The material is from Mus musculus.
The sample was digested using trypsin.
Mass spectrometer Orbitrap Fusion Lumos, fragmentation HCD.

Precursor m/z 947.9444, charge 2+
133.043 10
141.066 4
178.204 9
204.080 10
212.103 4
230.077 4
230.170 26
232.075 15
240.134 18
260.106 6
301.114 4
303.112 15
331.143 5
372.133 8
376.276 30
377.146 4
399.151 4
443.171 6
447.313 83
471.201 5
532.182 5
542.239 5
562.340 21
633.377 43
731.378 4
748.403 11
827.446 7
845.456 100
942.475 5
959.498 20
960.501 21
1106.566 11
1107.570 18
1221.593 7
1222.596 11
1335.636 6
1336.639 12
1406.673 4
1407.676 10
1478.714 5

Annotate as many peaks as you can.
mz,ion
376.276,y1
447.313,y2
562.340,y3
633.377,y4
748.403,y5
845.456,y6
959.498,y7
1106.566,y8
1221.593,y9
1335.636,y10
1406.673,y11
731.378,y5-17
827.446,y6-18
942.475,y7-17
141.066,b2-18
240.134,b3-18
471.201,b5-18
542.239,b6-18
204.080,int. C[Carbamidomethyl]A-28
212.103,int. NP
230.077,int. ND
232.075,int. C[Carbamidomethyl]A
260.106,int. VC[Carbamidomethyl]
301.114,int. AND
303.112,int. C[Carbamidomethyl]AA
331.143,int. VC[Carbamidomethyl]A
377.146,int. NDF
399.151,int. PDAD
133.043,imm(C(cam))
230.170,whole tag
960.501,y7 13C

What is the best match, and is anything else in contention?
1. GTVC[Carbamidomethyl]AANDFNPDADAK[TMT6plex] | confident